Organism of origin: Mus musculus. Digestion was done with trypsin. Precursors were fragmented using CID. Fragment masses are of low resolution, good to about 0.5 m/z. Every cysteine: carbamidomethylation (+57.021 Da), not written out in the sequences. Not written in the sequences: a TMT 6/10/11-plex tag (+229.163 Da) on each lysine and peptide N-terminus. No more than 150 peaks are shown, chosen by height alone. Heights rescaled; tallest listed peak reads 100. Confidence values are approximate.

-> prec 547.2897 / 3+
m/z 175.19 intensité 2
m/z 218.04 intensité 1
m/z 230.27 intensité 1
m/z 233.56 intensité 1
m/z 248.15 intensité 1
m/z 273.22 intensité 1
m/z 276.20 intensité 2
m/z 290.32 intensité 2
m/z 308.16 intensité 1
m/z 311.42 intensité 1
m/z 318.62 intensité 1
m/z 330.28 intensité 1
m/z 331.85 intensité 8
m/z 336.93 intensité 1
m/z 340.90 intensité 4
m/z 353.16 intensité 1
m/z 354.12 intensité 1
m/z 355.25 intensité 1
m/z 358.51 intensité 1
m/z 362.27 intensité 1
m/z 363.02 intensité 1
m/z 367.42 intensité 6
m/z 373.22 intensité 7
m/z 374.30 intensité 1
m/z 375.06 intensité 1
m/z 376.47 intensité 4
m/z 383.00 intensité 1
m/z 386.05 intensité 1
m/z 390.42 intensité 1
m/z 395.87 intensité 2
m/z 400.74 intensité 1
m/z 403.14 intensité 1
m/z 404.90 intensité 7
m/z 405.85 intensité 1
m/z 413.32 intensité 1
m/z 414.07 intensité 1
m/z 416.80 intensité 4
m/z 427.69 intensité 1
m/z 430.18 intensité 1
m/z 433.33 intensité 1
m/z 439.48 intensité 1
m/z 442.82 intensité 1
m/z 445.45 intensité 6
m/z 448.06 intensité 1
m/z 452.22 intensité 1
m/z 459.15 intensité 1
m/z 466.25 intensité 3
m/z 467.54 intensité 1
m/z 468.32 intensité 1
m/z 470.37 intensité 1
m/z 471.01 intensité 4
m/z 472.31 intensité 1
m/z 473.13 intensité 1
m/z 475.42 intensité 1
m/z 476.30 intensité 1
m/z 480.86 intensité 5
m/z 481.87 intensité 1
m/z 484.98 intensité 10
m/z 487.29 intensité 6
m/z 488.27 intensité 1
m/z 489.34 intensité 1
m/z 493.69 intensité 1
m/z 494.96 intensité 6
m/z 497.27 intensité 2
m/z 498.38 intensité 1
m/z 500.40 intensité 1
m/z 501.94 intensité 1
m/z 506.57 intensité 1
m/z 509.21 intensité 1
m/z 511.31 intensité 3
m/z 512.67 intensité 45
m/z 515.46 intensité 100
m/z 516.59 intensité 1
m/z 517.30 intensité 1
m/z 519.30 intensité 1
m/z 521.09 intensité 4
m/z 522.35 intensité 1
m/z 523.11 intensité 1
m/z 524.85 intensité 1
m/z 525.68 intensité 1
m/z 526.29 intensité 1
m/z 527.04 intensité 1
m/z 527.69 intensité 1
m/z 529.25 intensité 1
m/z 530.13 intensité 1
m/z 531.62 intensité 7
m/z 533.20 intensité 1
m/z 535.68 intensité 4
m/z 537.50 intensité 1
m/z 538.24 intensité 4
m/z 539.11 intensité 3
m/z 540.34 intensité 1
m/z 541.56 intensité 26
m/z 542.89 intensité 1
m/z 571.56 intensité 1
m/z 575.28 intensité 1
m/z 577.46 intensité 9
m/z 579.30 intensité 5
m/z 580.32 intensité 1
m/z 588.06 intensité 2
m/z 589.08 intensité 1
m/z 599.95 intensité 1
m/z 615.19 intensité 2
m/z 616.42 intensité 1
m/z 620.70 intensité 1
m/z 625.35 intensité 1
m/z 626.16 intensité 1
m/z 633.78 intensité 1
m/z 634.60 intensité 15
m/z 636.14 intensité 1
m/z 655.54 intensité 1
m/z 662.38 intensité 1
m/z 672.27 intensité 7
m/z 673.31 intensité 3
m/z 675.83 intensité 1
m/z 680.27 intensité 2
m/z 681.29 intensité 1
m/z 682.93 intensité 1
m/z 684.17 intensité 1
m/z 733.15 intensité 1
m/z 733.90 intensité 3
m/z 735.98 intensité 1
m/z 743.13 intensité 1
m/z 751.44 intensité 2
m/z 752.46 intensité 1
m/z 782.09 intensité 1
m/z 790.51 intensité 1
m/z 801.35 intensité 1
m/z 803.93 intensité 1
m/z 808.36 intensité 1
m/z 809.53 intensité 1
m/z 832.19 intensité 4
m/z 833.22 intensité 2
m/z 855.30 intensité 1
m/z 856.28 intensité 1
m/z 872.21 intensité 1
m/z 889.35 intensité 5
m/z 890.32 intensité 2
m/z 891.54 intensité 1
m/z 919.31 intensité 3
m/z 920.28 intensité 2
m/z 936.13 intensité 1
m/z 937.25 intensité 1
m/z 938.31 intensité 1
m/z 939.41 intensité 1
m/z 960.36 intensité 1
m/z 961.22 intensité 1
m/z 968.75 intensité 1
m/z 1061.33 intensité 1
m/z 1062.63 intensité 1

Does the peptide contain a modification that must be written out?
The answer is no.

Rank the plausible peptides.
HVLTAGCGQNPTR (confidence 0.99)

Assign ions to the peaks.
290.32 → b3++
331.85 → b4-H2O++
373.22 → y3
374.30 → y3 iso1
404.90 → b6++
416.80 → y7++
466.25 → b2
480.86 → y9++
484.98 → b7++
487.29 → y4
488.27 → y4 iso1
541.56 → precursor-H2O+++
577.46 → b9++
579.30 → b3
580.32 → b3 iso1
615.19 → y5
634.60 → b10++
672.27 → y6
673.31 → y6 iso1
680.27 → b4
681.29 → b4 iso1
751.44 → b5
752.46 → b5 iso1
832.19 → y7
833.22 → y7 iso1
889.35 → y8
890.32 → y8 iso1

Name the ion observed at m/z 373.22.
The peak at m/z 373.22 is y3: the last 3 residues (PTR), charge 1+.